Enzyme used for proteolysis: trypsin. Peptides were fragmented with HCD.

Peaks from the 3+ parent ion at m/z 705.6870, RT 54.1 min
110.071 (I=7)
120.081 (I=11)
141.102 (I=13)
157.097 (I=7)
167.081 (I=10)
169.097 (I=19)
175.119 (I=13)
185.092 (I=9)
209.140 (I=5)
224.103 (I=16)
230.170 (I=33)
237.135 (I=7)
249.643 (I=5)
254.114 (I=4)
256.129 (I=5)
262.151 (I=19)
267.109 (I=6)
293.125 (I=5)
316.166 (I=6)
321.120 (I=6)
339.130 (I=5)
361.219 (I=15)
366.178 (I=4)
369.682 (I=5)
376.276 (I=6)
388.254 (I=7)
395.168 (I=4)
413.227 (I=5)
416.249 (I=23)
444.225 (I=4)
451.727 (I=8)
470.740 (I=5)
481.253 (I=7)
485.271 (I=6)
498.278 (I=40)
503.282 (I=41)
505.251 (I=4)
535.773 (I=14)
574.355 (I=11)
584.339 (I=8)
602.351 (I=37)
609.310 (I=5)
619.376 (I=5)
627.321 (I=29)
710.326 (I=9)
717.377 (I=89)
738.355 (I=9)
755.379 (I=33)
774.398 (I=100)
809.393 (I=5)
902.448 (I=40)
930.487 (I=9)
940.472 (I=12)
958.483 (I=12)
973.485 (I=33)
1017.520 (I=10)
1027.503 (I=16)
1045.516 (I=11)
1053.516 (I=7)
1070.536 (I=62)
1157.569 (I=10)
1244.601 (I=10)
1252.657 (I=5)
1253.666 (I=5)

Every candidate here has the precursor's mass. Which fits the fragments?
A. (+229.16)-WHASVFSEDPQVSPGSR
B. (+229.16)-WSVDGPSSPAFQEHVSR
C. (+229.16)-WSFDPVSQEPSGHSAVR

Choice B ((+229.16)-WSVDGPSSPAFQEHVSR). The b and y ion matches total 3 for A, 21 for B and 4 for C.

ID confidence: 99%
Peaks accounted for:
| m/z | ion |
|---|---|
| 774.398 | b5 |
| 717.377 | b4 |
| 1070.536 | y9 |
| 503.282 | b2 |
| 902.448 | y7 |
| 498.278 | y4 |
| 602.351 | b3 |
| 230.170 | tag ion |
| 755.379 | y6 |
| 973.485 | y8 |
| 627.321 | y5 |
| 416.249 | b1 |
| 262.151 | y2 |
| 169.097 | int PA |
| 1027.503 | b8-18 |
| 361.219 | y3 |
| 535.773 | y9^2+ |
| 175.119 | y1 |
| 141.102 | int PA-28 |
| 940.472 | b7-18 |
| 958.483 | b7 |
| 1045.516 | b8 |
| 574.355 | a3 |
| 120.081 | F immonium |
| 1017.520 | a8 |
| 1157.569 | y10 |
| 167.081 | int PS-18 |
| 1244.601 | y11 |
| 738.355 | y6-17 |
| 930.487 | a7 |
| 710.326 | int PAFQEH |
| 185.092 | int PS |
| 451.727 | y7^2+ |
| 584.339 | b3-18 |
| 1053.516 | y9-17 |
| 157.097 | int PS-28 |
| 237.135 | int HV |
| 388.254 | a1 |
| 481.253 | y4-17 |
| 110.071 | H immonium |
| 485.271 | b2-18 |
| 316.166 | int PAF |
| 267.109 | int EH |
| 249.643 | y4^2+ |
| 209.140 | int HV-28 |
| 256.129 | int SPA |
| 369.682 | y6-17^2+ |
| 609.310 | y5-18 |
| 444.225 | int PAFQ |
| 395.168 | int QEH |
| 366.178 | int EHV |